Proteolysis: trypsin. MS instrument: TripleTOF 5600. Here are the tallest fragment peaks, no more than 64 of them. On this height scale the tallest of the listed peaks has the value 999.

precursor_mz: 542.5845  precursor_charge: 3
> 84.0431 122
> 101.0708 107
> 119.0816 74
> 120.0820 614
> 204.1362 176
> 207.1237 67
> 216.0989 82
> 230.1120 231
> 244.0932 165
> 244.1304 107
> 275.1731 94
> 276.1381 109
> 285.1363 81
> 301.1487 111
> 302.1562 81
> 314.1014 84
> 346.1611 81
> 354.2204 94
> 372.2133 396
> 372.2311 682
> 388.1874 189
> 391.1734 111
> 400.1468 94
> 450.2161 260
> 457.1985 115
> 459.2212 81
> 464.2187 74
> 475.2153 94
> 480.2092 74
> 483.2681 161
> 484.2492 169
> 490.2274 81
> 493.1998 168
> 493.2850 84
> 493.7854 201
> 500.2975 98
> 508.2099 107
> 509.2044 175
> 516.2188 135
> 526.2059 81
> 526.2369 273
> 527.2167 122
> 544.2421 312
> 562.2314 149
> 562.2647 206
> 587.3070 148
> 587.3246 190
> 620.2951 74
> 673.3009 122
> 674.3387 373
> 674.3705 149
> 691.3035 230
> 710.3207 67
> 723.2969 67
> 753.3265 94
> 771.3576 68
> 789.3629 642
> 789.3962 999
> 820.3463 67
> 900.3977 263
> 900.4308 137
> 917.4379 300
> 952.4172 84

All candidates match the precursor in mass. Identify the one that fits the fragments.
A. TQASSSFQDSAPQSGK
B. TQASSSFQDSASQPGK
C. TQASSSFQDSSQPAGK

TQASSSFQDSSQPAGK, labeled C.

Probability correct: 99%
Assignments:
204.1362	y2
275.1731	y3
372.2311	y4
587.3070	y6
674.3387	y7
789.3629	y8
917.4379	y9
459.2212	y9^2
230.1120	b2
301.1487	b3
388.1874	b4
475.2153	b5
952.4172	b9
771.3576	y8-H2O
900.3977	y9-NH3
450.2161	y9-H2O^2
457.1985	b5-H2O
544.2421	b6-H2O
691.3035	b7-H2O
820.3463	b8-NH3
216.0989	SQ internal
244.0932	QD internal
101.0708	imm Q
120.0820	imm F